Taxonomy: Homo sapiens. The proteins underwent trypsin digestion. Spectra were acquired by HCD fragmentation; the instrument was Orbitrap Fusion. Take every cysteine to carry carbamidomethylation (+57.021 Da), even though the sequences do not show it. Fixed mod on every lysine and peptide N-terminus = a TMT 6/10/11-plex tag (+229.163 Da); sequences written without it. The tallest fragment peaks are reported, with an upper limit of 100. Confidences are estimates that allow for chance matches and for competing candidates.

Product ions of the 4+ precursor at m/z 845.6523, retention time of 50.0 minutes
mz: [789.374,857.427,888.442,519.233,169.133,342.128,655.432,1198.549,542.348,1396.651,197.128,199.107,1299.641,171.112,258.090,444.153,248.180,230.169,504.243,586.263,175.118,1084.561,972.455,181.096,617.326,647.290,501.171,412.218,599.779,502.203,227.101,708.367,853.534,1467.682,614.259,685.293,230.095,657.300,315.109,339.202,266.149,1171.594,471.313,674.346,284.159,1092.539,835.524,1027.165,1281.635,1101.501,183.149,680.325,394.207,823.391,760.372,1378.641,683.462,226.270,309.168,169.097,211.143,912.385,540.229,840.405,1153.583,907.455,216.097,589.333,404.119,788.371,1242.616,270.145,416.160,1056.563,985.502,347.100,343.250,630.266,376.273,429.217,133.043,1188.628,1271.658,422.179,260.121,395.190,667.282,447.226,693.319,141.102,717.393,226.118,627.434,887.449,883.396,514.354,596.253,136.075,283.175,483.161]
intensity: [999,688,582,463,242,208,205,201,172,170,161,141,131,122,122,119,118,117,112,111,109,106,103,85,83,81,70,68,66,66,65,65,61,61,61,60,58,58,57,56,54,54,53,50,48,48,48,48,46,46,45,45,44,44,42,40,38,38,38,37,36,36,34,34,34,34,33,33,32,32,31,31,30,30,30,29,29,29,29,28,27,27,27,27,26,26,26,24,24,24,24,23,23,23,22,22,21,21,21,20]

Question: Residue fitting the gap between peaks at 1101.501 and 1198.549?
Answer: For a gap of 97.048, the match is proline (P), with residue mass 97.053.

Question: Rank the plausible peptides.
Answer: GCGLGDVPVSQPCGEGIAPTPEDPLQPSCR [almost certain, 99%]

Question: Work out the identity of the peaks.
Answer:
133.043  imm C(cam)
141.102  int. AP-CO
169.097  int. AP
169.133  int. VP-CO
171.112  int. GL
175.118  y1
181.096  int. PT-H2O
183.149  int. PL-CO
197.128  int. VP
199.107  int. PT
211.143  int. PL
216.097  int. SQ
226.118  int. QP
227.101  int. PE
230.095  int. PC-CO
230.169  cleaved tag
258.090  int. PC
260.121  y4^2
266.149  int. PVS-H2O
270.145  int. APT
284.159  int. PVS
315.109  int. PCG
339.202  int. PLQ
342.128  int. PED
347.100  int. CGE
404.119  int. CGEG
412.218  int. PVSQ
422.179  y3
429.217  y7^2
444.153  int. PCGE
447.226  b2
501.171  int. PCGEG
502.203  y4-NH3
504.243  b3
519.233  y4
540.229  int. PTPED
589.333  a4
599.779  y10^2
614.259  int. PCGEGI
617.326  b4
630.266  y5-NH3
647.290  y5
674.346  b5
680.325  int. PEDPLQ
760.372  y6
789.374  b6
840.405  y7-NH3
857.427  y7
888.442  b7
972.455  y8
985.502  b8
1056.563  a9
1084.561  b9
1101.501  y9
1153.583  b10-H2O
1171.594  b10
1198.549  y10
1271.658  a11
1281.635  b11-H2O
1299.641  b11
1378.641  y12-H2O
1396.651  y12
1467.682  y13

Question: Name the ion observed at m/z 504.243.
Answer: At m/z 504.243 the ion is b3, which denotes the first 3 residues (GCG), charge 1+.

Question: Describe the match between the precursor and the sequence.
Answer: Taking 845.6534 as the calculated m/z, the error equals -1.3 ppm.

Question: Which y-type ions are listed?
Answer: y1, y3, y4, y5, y6, y7, y8, y9, y10, y12 and y13.

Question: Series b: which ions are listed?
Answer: b2, b3, b4, b5, b6, b7, b8, b9, b10 and b11.